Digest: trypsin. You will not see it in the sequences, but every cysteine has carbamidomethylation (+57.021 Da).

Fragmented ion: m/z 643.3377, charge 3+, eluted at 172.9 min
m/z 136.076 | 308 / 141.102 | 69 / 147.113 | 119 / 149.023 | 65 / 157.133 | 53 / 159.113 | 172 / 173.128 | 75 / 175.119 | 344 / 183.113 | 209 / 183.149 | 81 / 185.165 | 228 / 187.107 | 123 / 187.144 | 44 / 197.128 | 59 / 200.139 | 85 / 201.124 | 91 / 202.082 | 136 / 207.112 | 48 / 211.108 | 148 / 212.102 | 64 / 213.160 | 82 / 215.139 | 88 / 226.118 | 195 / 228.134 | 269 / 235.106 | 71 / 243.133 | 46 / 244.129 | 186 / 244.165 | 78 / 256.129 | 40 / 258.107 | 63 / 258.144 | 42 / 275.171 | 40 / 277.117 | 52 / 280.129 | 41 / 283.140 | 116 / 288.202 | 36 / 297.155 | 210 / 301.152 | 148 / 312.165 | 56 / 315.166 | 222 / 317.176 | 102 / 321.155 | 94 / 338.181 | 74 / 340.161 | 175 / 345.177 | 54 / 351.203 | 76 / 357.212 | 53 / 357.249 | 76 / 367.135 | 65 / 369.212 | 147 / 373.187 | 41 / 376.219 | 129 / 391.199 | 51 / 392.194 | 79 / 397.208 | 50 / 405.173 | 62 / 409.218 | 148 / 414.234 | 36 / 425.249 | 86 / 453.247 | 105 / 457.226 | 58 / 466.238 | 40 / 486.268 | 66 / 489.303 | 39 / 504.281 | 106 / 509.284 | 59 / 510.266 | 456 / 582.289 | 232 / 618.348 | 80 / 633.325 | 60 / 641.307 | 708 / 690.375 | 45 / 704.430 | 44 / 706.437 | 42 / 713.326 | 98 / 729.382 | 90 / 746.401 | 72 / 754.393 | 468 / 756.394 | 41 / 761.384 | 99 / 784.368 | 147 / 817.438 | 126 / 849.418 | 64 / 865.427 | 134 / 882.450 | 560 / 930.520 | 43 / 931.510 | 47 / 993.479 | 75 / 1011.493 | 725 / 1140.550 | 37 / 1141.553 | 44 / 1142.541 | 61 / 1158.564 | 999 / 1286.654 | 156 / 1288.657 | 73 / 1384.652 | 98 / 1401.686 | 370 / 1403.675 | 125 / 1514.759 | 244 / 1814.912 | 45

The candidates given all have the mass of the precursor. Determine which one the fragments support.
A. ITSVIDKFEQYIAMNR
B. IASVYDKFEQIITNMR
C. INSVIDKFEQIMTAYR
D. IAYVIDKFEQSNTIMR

C = INSVIDKFEQIMTAYR. Counting the matched b and y ions gives 3 for A, 2 for B, 17 for C and 3 for D.

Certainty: 0.99
Interpreted peaks:
136.076,imm Y
159.113,SV-CO internal
175.119,y1
185.165,VI-CO internal
187.107,SV internal
200.139,a2
202.082,NS internal
207.112,AY-CO internal
211.108,b2-NH3
213.160,VI internal
228.134,b2
235.106,AY internal
244.129,DK internal
258.107,EQ internal
277.117,FE internal
283.140,NSV-H2O internal
297.155,b3-H2O
301.152,NSV internal
315.166,b3
321.155,y5^2
338.181,y2
357.212,IDK internal
373.187,QIM internal
391.199,DKF internal
392.194,y3-NH3
397.208,b4-NH3
409.218,y3
414.234,b4
504.281,IDKF internal
510.266,y4
641.307,y5
754.393,y6
865.427,y7-NH3
882.450,y7
993.479,y8-H2O
1011.493,y8
1140.550,y9-H2O
1141.553,y9-H2O M+1
1158.564,y9
1286.654,y10
1384.652,y11-NH3
1401.686,y11
1514.759,y12
1814.912,y15